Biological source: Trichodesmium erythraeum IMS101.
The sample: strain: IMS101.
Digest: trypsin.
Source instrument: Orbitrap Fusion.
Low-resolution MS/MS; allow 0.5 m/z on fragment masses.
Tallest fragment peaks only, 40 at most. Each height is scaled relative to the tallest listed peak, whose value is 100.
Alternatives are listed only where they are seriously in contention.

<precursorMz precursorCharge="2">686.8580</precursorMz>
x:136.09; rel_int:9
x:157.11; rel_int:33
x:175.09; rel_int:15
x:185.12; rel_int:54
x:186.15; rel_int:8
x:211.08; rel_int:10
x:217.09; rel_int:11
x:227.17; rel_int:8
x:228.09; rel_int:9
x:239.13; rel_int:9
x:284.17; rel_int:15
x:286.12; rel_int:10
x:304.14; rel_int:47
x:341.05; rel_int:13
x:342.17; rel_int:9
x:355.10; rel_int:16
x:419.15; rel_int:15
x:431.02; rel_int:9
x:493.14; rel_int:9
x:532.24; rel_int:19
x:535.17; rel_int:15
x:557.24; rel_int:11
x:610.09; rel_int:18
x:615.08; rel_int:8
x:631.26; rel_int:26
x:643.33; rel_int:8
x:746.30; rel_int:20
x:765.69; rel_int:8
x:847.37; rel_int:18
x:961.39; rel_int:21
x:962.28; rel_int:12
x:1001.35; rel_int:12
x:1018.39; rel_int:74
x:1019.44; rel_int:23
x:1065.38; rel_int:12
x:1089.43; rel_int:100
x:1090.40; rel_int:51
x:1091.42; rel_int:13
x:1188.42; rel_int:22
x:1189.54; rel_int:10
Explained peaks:
* 175.09 = y1 +R
* 304.14 = y2 +E
* 419.15 = y3 +D
* 532.24 = y4 +L
* 631.26 = y5 +V
* 746.30 = y6 +D
* 847.37 = y7 +T
* 961.39 = y8 +N
* 1018.39 = y9 +G
* 1089.43 = y10 +A
* 1188.42 = y11 +V
* 185.12 = b2 +AL
* 284.17 = b3 +V
* 355.10 = b4 +A
* 286.12 = y2-H2O
* 1001.35 = y9-NH3
* 157.11 = a2
* 962.28 = y8 isotope
* 1019.44 = y9 isotope
* 1090.40 = y10 isotope
* 1189.54 = y11 isotope
Hits:
  ALVAGNTDVLDER - 99%
Modified residues: none
Elemental formula: C57H97N17O22
Theoretical neutral mass: 1371.6994 Da
Mass error: +1.5 ppm
Intensity explained: 76%
Cleavages seen: 11 of 12
Protein match: Allophycocyanin, beta subunit (Tery_3835, Q10XZ6)
Residues: 96-108
Observed mass: 1371.701 Da
Residues whose order the peaks leave open: A1-L2